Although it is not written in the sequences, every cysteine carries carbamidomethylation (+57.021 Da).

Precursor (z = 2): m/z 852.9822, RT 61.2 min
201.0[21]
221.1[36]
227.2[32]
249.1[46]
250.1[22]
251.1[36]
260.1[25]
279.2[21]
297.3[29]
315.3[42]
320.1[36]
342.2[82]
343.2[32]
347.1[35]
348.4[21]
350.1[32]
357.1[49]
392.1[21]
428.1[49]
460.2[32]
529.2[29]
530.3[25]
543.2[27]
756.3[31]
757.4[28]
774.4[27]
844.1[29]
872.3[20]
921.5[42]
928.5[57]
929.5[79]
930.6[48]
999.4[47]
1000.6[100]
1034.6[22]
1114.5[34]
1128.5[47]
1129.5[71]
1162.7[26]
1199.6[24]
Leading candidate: GKELDQLFNSILSLK (near certain, 99%)
Chemical formula: C77H129N19O24 | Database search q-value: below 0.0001 | Protein match: Uncharacterized protein YerC (yerC, Q7BVT7) | Protein positions: 8-22 | Precursor neutral mass: 1703.950 Da | Order taken from the database: G1-L4, N9-I11, L14-K15
Peak identities:
201.0[21] <unassigned>
221.1[36] <unassigned>
227.2[32] <unassigned>
249.1[46] <unassigned>
250.1[22] <unassigned>
251.1[36] <unassigned>
260.1[25] <y2>
279.2[21] <unassigned>
297.3[29] <unassigned>
315.3[42] <unassigned>
320.1[36] <unassigned>
342.2[82] <unassigned>
343.2[32] <unassigned>
347.1[35] <y3>
348.4[21] <unassigned>
350.1[32] <unassigned>
357.1[49] <unassigned>
392.1[21] <unassigned>
428.1[49] <b4>
460.2[32] <y4>
529.2[29] <unassigned>
530.3[25] <unassigned>
543.2[27] <b5>
756.3[31] <unassigned>
757.4[28] <unassigned>
774.4[27] <y7>
844.1[29] <precursor-H2O++>
872.3[20] <unassigned>
921.5[42] <y8>
928.5[57] <unassigned>
929.5[79] <unassigned>
930.6[48] <unassigned>
999.4[47] <unassigned>
1000.6[100] <unassigned>
1034.6[22] <y9>
1114.5[34] <unassigned>
1128.5[47] <unassigned>
1129.5[71] <unassigned>
1162.7[26] <y10>
1199.6[24] <unassigned>

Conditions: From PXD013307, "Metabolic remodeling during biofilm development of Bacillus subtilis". The sample is from Bacillus subtilis subsp. subtilis NCIB 3610 = ATCC 6051 = DSM 10. Conditions of this sample: strain: NCIB 3610; material: pellicle biofilm cells; time: 32 h. The proteins were cleaved with trypsin. Acquired with HCD fragmentation. Low-resolution MS/MS; allow 0.5 m/z on fragment masses.